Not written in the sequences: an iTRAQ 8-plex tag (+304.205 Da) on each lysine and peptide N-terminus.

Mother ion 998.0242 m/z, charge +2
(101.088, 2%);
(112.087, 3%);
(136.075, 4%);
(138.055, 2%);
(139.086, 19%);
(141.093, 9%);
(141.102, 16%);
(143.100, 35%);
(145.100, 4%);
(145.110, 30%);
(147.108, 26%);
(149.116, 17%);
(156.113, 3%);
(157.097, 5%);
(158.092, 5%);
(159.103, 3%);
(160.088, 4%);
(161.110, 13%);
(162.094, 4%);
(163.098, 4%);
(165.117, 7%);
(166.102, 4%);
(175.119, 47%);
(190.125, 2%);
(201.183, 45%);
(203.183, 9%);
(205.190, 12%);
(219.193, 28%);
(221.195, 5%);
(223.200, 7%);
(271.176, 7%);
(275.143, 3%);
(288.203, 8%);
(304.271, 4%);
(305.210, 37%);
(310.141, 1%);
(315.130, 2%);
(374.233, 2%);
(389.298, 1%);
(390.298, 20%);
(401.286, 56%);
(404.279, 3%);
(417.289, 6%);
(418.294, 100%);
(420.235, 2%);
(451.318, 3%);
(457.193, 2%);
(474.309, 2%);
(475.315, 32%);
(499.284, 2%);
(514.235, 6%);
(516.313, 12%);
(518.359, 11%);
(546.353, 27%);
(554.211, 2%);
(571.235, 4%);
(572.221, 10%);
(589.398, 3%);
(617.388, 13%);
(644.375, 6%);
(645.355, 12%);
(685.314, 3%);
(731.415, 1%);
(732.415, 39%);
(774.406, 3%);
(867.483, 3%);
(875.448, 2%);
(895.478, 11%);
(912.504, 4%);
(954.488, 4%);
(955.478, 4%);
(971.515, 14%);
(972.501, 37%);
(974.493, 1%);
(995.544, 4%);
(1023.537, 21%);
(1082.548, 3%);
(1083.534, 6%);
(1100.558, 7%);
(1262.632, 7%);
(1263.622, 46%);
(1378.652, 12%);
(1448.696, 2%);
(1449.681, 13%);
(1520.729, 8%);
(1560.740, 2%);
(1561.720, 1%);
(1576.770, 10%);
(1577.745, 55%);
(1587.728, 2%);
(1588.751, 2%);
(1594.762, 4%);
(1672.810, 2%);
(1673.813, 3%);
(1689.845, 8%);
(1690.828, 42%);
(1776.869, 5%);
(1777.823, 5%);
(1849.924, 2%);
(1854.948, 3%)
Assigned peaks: Imm-R-NH3 (112.087), Imm-Y (136.075), y1-NH3 (158.092), y1 (175.119), y2-NH3 (271.176), y2 (288.203), tag ion (305.210), internal-GAAD (315.130), a1 (390.298), y3 (401.286), b1 (418.294), internal-PTEQ(+0.98) (457.193), b2 (475.315), y4-NH3 (499.284), y4 (516.313), a3 (518.359), b3 (546.353), internal-PTEQ(+0.98)D (572.221), a4 (589.398), b4 (617.388), y5 (645.355), b5 (732.415), y6 (774.406), a6 (867.483), y7 (875.448), b6 (895.478), y8-H2O (954.488), y8-NH3 (955.478), y8 (972.501), a7 (995.544), b7 (1023.537), y9-H2O (1082.548), y9-NH3 (1083.534), y9 (1100.558), y10 (1263.622), y11 (1378.652), y12 (1449.681), y13 (1520.729), y14-NH3 (1560.740), y14 (1577.745), b12 (1594.762), b13-H2O (1689.845), b13-NH3 (1690.828)
Hits:
* IGAADYQPTEQ(+0.98)DILR: 0.98
PTMs: deamidation on Q11 | Elemental formula: C80[13C]7H139N22[15N]O30 | Calculated monoisotopic mass: 1994.0263 Da | Precursor mass error: +3.8 ppm | Bond coverage: 14 of 14 | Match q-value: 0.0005 | Observed mass: 1994.034 Da | Stretches of unproven order: none

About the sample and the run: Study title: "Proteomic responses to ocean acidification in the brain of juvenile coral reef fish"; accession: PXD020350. organism=Acanthochromis polyacanthus. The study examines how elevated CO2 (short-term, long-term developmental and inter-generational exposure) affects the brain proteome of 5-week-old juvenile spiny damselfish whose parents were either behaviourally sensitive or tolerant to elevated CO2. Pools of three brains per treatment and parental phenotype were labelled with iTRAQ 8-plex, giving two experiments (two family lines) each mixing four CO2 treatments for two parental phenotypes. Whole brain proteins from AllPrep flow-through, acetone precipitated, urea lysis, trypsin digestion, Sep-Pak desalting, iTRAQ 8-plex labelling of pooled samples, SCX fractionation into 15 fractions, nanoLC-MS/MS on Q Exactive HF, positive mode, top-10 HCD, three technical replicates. Experimental condition: material: whole brain; time: juvenile, 5 weeks old; extract: protein, tryptic peptides, SCX fractionated; mixed channels: control and elevated CO2 (short-term, long-term, inter-generational) for sensitive and tolerant parental phenotypes. Enzyme: trypsin. MS instrument: Q Exactive HF.